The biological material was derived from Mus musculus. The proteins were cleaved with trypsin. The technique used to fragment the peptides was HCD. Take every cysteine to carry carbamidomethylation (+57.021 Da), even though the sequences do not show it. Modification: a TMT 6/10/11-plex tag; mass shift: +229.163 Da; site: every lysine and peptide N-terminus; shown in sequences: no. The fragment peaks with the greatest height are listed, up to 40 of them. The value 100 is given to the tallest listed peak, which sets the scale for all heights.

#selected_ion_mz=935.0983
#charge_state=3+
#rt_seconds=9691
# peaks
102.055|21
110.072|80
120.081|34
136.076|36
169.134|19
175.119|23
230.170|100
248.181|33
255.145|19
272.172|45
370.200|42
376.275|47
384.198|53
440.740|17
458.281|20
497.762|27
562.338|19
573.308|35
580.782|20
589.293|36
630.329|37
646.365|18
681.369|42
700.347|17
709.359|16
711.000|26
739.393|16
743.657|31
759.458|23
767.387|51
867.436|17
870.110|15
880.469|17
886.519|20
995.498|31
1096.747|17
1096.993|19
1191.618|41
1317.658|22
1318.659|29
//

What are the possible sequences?
LDDGHLNNS[Phospho]LGS[Phospho]PVQADVYFPR - 0.99

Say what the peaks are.
m/z 110.072: H immonium
m/z 120.081: F immonium
m/z 136.076: Y immonium
m/z 175.119: y1
m/z 230.170: tag ion
m/z 255.145: y2-NH3
m/z 272.172: y2
m/z 384.198: b5++
m/z 440.740: b6++
m/z 458.281: b2
m/z 497.762: b7++
m/z 573.308: b3
m/z 589.293: b9-H3PO4++
m/z 630.329: b4
m/z 681.369: y5
m/z 739.393: a5
m/z 767.387: b5
m/z 867.436: y7
m/z 880.469: b6
m/z 995.498: y8
m/z 1191.618: y10
m/z 1317.658: y12-H3PO4
m/z 1318.659: y12-H3PO4 isotope

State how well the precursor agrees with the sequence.
The calculated value is m/z 935.0946, and the resulting error is +4.0 ppm.

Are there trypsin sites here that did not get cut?
Zero.

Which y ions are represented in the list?
y1, y2, y5, y7, y8 and y10.

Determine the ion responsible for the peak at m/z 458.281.
The peak at m/z 458.281 is assigned to b2, which represents the first 2 residues (LD), charge 1+.